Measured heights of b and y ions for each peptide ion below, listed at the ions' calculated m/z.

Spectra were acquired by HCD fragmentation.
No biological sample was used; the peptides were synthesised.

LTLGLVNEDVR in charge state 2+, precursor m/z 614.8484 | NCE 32
175.119 = 120 "y1+"
215.139 = 300 "b2+"
274.187 = 200 "y2+"
385.245 = 140 "b4+"
389.214 = 80 "y3+"
498.329 = 30 "b5+"
507.783 = 60 "y9++"
518.257 = 70 "y4+"
632.300 = 610 "y5+"
731.368 = 750 "y6+"
844.452 = 230 "y7+"
901.474 = 1000 "y8+"
1014.558 = 500 "y9+"
1115.605 = 100 "y10+"

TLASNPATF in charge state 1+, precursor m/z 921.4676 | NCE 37
166.086 = 200 "y1+"
215.139 = 960 "b2+"
267.134 = 1000 "y2+"
286.176 = 310 "b3+"
338.171 = 130 "y3+"
373.208 = 60 "b4+"
435.224 = 370 "y4+"
487.251 = 30 "b5+"
549.267 = 60 "y5+"
584.304 = 20 "b6+"

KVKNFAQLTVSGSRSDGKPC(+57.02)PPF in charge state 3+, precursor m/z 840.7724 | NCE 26
166.086 = 150 "y1+"
228.171 = 110 "b2+"
263.139 = 180 "y2+"
356.266 = 110 "b3+"
360.192 = 1000 "y3+"
617.275 = 120 "y5+"
796.380 = 80 "y15++"
802.392 = 120 "y7+"
852.922 = 140 "y16++"
859.963 = 190 "b16++"
916.952 = 140 "y17++"
952.521 = 470 "b18++"
1004.451 = 60 "y9+"
1026.004 = 300 "y19++"
1081.063 = 360 "b20++"
1083.026 = 600 "y20++"
1147.073 = 350 "y21++"
1196.608 = 100 "y22++"

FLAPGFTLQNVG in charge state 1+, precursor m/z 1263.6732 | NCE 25
417.209 = 20 "y4+"
530.293 = 10 "y5+"
631.341 = 20 "y6+"
633.340 = 50 "b6+"
734.387 = 90 "b7+"
847.471 = 130 "b8+"
932.484 = 1000 "y9+"
975.530 = 150 "b9+"
1003.521 = 250 "y10+"
1089.573 = 110 "b10+"
1188.641 = 310 "b11+"

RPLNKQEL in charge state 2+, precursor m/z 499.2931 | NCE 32
132.102 = 188 "y1+"
254.161 = 116 "b2+"
261.145 = 58 "y2+"
305.195 = 43 "b5++"
367.245 = 246 "b3+"
369.224 = 362 "b6++"
389.203 = 43 "y3+"
433.746 = 580 "b7++"
481.288 = 551 "b4+"
517.298 = 29 "y4+"
609.383 = 1000 "b5+"
631.341 = 29 "y5+"
737.442 = 507 "b6+"
841.478 = 58 "y7+"
866.484 = 72 "b7+"

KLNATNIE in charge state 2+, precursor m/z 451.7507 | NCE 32
148.060 = 1000 "y1+"
242.186 = 40 "b2+"
261.145 = 160 "y2+"
356.229 = 120 "b3+"
427.266 = 150 "b4+"
528.314 = 150 "b5+"
642.357 = 860 "b6+"
755.441 = 150 "b7+"
774.399 = 60 "y7+"

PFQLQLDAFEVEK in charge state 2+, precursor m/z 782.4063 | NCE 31
147.113 = 120 "y1+"
245.128 = 540 "b2+"
276.155 = 100 "y2+"
373.187 = 1000 "b3+"
375.224 = 180 "y3+"
486.271 = 220 "b4+"
504.266 = 150 "y4+"
596.316 = 20 "y10++"
614.330 = 130 "b5+"
651.335 = 290 "y5+"
722.372 = 240 "y6+"
727.414 = 60 "b6+"
837.399 = 350 "y7+"
842.441 = 60 "b7+"
913.478 = 60 "b8+"
950.483 = 420 "y8+"
1060.546 = 90 "b9+"
1078.542 = 380 "y9+"
1189.589 = 50 "b10+"
1191.626 = 430 "y10+"
1319.684 = 190 "y11+"
1466.753 = 80 "y12+"

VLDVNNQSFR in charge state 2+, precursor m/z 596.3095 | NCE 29
175.119 = 40 "y1+"
213.160 = 230 "b2+"
322.187 = 30 "y2+"
328.187 = 280 "b3+"
383.186 = 10 "y6++"
409.219 = 80 "y3+"
427.255 = 20 "b4+"
432.720 = 30 "y7++"
537.278 = 60 "y4+"
546.775 = 40 "y9++"
651.321 = 130 "y5+"
765.364 = 460 "y6+"
864.432 = 260 "y7+"
979.459 = 1000 "y8+"
1092.543 = 110 "y9+"

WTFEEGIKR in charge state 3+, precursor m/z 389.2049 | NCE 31
175.119 = 530 "y1+"
208.653 = 50 "y3++"
237.163 = 260 "y4++"
288.134 = 40 "b2+"
301.685 = 100 "y5++"
303.214 = 510 "y2+"
366.206 = 160 "y6++"
416.298 = 120 "y3+"
439.740 = 340 "y7++"
473.319 = 870 "y4+"
490.264 = 120 "y8++"
602.362 = 910 "y5+"
731.405 = 1000 "y6+"
878.473 = 90 "y7+"

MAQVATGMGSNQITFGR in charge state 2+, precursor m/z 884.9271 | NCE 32
175.119 = 80 "y1+"
203.085 = 190 "b2+"
232.140 = 200 "y2+"
331.143 = 1000 "b3+"
379.209 = 190 "y3+"
430.212 = 200 "b4+"
480.257 = 380 "y4+"
501.249 = 70 "b5+"
584.282 = 50 "y11++"
593.341 = 110 "y5+"
602.297 = 40 "b6+"
659.318 = 40 "b7+"
670.325 = 10 "y13++"
721.399 = 60 "y6+"
790.359 = 20 "b8+"
835.442 = 90 "y7+"
922.474 = 150 "y8+"
979.496 = 640 "y9+"
1110.536 = 240 "y10+"
1167.557 = 740 "y11+"
1268.605 = 830 "y12+"
1339.642 = 860 "y13+"
1438.711 = 260 "y14+"
1566.769 = 10 "y15+"

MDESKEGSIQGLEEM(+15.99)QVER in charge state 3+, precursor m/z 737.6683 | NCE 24
175.119 = 250 "y1+"
247.075 = 430 "b2+"
304.162 = 410 "y2+"
339.666 = 40 "y5++"
376.117 = 150 "b3+"
403.230 = 210 "y3+"
404.187 = 70 "y6++"
432.674 = 30 "b8++"
463.149 = 80 "b4+"
468.708 = 120 "y7++"
489.216 = 60 "b9++"
525.250 = 170 "y8++"
531.289 = 240 "y4+"
553.245 = 290 "b10++"
553.761 = 220 "y9++"
581.756 = 440 "b11++"
591.244 = 70 "b5+"
617.790 = 310 "y10++"
638.298 = 170 "b12++"
674.332 = 50 "y11++"
678.324 = 330 "y5+"
702.819 = 150 "b13++"
717.848 = 10 "y12++"
720.287 = 80 "b6+"
746.359 = 20 "y13++"
767.341 = 70 "b14++"
777.308 = 60 "b7+"
807.367 = 700 "y6+"
810.880 = 20 "y14++"
840.858 = 40 "b15++"
864.340 = 200 "b8+"
874.928 = 70 "y15++"
904.888 = 50 "b16++"
918.444 = 150 "y16++"
936.409 = 1000 "y7+"
954.422 = 50 "b17++"
977.424 = 350 "b9+"
982.965 = 300 "y17++"
1018.943 = 40 "b18++"
1040.479 = 390 "y18++"
1049.493 = 140 "y8+"
1105.483 = 180 "b10+"
1106.515 = 770 "y9+"
1162.505 = 210 "b11+"
1234.573 = 90 "y10+"
1275.589 = 80 "b12+"
1404.631 = 40 "b13+"
1533.674 = 10 "b14+"

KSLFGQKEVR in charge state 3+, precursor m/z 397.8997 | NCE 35
175.119 = 1000 "y1+"
266.166 = 55 "y4++"
274.187 = 450 "y2+"
329.218 = 33 "b3+"
358.706 = 275 "y6++"
403.230 = 725 "y3+"
432.240 = 703 "y7++"
488.782 = 110 "y8++"
531.325 = 560 "y4+"
532.298 = 472 "y9++"
533.308 = 110 "b5+"
659.383 = 154 "y5+"
716.405 = 736 "y6+"
863.473 = 582 "y7+"